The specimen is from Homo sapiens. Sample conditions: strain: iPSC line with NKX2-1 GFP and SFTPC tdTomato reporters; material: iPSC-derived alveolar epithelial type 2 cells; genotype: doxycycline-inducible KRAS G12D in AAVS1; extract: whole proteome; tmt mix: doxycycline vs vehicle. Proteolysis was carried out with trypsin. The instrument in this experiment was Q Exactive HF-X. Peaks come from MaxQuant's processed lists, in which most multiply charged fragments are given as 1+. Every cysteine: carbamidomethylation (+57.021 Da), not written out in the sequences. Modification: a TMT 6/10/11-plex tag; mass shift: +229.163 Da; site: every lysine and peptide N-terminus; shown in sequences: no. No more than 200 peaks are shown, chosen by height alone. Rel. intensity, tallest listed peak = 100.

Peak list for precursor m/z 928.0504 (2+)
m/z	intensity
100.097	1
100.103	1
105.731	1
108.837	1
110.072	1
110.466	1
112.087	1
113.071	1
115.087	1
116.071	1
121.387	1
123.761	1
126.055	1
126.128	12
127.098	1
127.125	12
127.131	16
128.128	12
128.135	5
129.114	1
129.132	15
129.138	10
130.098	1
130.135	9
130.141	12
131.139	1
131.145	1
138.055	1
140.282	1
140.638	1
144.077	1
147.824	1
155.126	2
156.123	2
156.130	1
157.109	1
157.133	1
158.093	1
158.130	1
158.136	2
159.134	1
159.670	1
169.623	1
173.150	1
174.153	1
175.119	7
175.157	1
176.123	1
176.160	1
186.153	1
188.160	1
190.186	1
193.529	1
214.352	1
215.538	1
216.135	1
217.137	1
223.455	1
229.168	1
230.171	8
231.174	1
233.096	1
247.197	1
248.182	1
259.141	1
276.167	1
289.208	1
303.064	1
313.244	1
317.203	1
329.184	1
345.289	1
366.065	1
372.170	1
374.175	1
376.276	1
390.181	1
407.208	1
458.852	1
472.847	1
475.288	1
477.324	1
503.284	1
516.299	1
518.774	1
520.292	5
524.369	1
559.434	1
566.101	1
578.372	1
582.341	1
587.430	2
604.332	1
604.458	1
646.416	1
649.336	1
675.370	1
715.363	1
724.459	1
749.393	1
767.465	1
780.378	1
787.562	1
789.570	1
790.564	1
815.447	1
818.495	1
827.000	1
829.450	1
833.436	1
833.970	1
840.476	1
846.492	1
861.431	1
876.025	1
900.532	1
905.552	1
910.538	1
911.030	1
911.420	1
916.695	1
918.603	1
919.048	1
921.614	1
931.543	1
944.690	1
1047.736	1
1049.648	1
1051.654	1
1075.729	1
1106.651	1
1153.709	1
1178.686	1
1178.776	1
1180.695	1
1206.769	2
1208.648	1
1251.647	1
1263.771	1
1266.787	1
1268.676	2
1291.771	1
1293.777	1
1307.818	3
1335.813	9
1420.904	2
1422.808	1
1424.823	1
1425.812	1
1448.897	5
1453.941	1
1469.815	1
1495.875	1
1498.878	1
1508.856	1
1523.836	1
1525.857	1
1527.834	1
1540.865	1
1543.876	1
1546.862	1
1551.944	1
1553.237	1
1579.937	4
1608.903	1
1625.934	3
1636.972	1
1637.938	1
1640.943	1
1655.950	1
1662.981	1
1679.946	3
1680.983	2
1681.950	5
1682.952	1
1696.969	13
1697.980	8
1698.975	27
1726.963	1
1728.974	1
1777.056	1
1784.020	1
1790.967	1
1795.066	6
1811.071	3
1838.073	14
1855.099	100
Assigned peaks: y1+ +R 175.119, y2+ +T 276.167, y3+ +M 407.208, y4+ +I 520.292, y5+ +E 649.336, y6+ +M 780.378, y7+ +M 911.420, y8+ +K 1268.676, b1+ +K 587.430, b2+ +K 944.690, b3+ +M 1075.729, b4+ +M 1206.769, b5+ +E 1335.813, b6+ +I 1448.897, b7+ +M 1579.937, b8+ +T 1680.983, y1-H2O+ 157.109, y1-NH3+ 158.093, y2-NH3+ 259.141, y3-NH3+ 390.181, y8-NH3+ 1251.647, b8-H2O+ 1662.981, a1+ 559.434, a2+ 916.695, a3+ 1047.736, a4+ 1178.776, a5+ 1307.818, a6+ 1420.904, a7+ 1551.944, prec-H2O++ 919.048, prec+ 1855.099, immonium R-NH3 112.087, immonium R 129.114, cleaved tag 230.171, tag reporter 126.128, tag reporter 127.125, tag reporter 127.131, tag reporter 128.128, tag reporter 128.135, tag reporter 129.132, tag reporter 129.138, tag reporter 130.135, tag reporter 130.141, tag reporter 131.139, tag reporter 131.145, y1+ iso1 176.123, cleaved tag iso1 231.174
Candidate sequences:
1) KKMMEIMTR - confident
Modifications: only the fixed ones
Chemical formula: C72[13C]12H150N17[15N]3O19S3
Calculated mass: 1854.0862 Da
Precursor error: +0.0 ppm
Matched intensity: 69%
Bond coverage: 8 of 8
Protein match: Small ribosomal subunit protein eS1 (RPS3A, P61247)
Stretches of unproven order: none